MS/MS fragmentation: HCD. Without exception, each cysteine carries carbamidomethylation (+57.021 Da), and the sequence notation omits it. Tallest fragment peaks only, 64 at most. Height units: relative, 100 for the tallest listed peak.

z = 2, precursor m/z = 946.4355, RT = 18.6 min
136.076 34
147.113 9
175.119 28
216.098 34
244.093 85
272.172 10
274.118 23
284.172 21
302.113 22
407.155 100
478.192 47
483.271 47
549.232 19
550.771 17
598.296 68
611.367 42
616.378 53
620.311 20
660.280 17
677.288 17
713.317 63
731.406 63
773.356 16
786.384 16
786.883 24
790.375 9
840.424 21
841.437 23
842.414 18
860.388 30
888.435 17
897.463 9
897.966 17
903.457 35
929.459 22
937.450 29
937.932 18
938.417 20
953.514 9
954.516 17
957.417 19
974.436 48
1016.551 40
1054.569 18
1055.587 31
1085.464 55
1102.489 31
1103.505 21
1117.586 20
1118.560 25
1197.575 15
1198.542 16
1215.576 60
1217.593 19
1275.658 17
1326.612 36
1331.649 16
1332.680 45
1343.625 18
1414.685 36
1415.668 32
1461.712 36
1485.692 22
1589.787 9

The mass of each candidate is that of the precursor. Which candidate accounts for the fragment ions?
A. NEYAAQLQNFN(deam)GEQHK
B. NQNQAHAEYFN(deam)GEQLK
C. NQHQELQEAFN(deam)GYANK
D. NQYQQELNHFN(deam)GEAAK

A: NEYAAQLQNFN(deam)GEQHK. Matches among the b and y ions: 17 for A, 1 for B, 1 for C and 1 for D.

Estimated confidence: 99%
Matched peaks:
136.076 immonium Y
147.113 y1
216.098 a2
244.093 b2
284.172 y2
407.155 b3
478.192 b4
549.232 b5
598.296 y5
677.288 b6
713.317 y6
790.375 b7
860.388 y7
957.417 y8-17
974.436 y8
1085.464 y9-17
1102.489 y9
1197.575 y10-18
1198.542 y10-17
1215.576 y10
1326.612 y11-17
1343.625 y11
1414.685 y12
1485.692 y13